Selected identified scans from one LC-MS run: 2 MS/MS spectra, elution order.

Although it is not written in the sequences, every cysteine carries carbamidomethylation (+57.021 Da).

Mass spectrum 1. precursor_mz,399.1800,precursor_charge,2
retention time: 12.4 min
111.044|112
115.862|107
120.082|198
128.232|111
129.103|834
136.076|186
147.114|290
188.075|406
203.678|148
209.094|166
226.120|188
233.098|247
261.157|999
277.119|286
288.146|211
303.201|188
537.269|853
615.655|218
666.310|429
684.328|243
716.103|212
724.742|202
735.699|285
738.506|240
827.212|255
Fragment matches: y1 at 147.114, y2 at 261.157, y4 at 537.269, y5 at 666.310, y1-H2O at 129.103, a2 at 233.098, imm. F at 120.082
Ranked matches:
  MEFENK: 0.98
Mass error: +3.6 ppm
Backbone bonds with an ion: 4 of 5
Measured neutral mass: 796.345 Da

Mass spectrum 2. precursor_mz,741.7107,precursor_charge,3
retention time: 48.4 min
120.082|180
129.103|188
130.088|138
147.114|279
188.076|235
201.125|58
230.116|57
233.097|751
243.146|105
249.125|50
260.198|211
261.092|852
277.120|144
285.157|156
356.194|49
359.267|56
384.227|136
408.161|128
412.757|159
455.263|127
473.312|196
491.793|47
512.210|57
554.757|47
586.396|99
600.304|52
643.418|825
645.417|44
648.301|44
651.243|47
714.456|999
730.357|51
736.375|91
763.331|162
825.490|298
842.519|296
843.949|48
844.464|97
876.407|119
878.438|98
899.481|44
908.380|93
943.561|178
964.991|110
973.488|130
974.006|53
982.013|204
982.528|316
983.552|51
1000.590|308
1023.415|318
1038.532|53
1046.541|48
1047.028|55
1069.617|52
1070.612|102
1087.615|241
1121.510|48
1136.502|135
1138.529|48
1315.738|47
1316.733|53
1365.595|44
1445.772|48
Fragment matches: y1 at 147.114, y2 at 260.198, y3 at 359.267, y4 at 473.312, y5 at 586.396, y6 at 643.418, y7 at 714.456, y8 at 842.519, y9 at 943.561, y10 at 1000.590, y11 at 1087.615, y13 at 1315.738, y18 2+ at 982.013, y19 2+ at 1046.541, b2 at 261.092, b3 at 408.161, b5 at 651.243, b7 at 908.380, b8 at 1023.415, b8 2+ at 512.210, b9 at 1136.502, y1-H2O at 129.103, y1-NH3 at 130.088, y8-NH3 at 825.490, y10-NH3 at 983.552, y10-H2O 2+ at 491.793, y11-H2O at 1069.617, y17-H2O 2+ at 899.481, a2 at 233.097, LS internal at 201.125, TQ internal at 230.116, NK internal at 243.146, EF-CO internal at 249.125, EF internal at 277.120, GLN internal at 285.157, AGLN internal at 356.194, GLNV internal at 384.227, imm. F at 120.082, y13 iso1 at 1316.733
Ranked matches:
  MEFENKEDLSGTQAGLNVIK: 0.99
Mass error: +9.6 ppm
Backbone bonds with an ion: 17 of 19
Measured neutral mass: 2222.110 Da

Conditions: Species of origin: Homo sapiens. Proteolysis: trypsin. Spectra were acquired by HCD fragmentation.